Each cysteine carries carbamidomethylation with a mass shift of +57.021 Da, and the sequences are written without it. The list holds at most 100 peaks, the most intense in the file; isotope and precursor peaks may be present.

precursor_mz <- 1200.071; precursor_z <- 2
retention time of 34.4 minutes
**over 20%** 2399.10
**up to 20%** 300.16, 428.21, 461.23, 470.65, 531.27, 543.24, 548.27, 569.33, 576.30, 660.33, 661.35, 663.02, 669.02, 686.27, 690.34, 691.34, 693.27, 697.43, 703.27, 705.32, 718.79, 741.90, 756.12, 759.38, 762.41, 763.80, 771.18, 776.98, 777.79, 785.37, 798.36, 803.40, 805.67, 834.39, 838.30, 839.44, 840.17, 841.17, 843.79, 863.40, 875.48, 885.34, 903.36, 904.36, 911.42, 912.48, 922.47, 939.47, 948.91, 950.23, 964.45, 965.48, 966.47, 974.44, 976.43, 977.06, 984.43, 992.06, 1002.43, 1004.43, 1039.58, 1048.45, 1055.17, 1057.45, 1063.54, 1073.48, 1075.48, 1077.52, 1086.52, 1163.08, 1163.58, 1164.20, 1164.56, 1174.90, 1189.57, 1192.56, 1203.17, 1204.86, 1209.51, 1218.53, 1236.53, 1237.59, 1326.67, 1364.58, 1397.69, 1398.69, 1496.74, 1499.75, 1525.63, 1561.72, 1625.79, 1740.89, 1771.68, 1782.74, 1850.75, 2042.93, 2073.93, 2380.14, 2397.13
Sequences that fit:
1) ENIADCAEVAYQCLTLSDAQK, probability 90%
Mods: only the fixed ones; Formula: C99H159N27O38S2; Bond coverage: 15 of 20; Precursor neutral mass: 2398.127 Da
Fragment assignments:
2399.10	p
548.27	y5
1002.43	b9
903.36	b8
1073.48	b10
1163.58	y10
2042.93	y18
875.48	y8
762.41	y7
1397.69	y12
661.35	y6
543.24	b5
984.43	b9-H2O
1398.69	y12+i
461.23	y4
428.21	b4
1496.74	y13
703.27	b6
1625.79	y14
1364.58	b12
1218.53	b11-H2O
904.36	b8+i
690.34	y12-H2O^2
1236.53	b11
885.34	b8-H2O

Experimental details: Sample organism: Phytophthora nicotianae. Flagella and cell bodies separated, membrane proteins enriched (Mem-PER kit), SDS-PAGE gel bands trypsin-digested, C18 desalted; nanoElute C18 Aurora column, timsTOF Pro, positive DDA-PASEF, PEAKS label-free quantification. The peptides come from proteins digested with trypsin. Instrument | timsTOF Pro.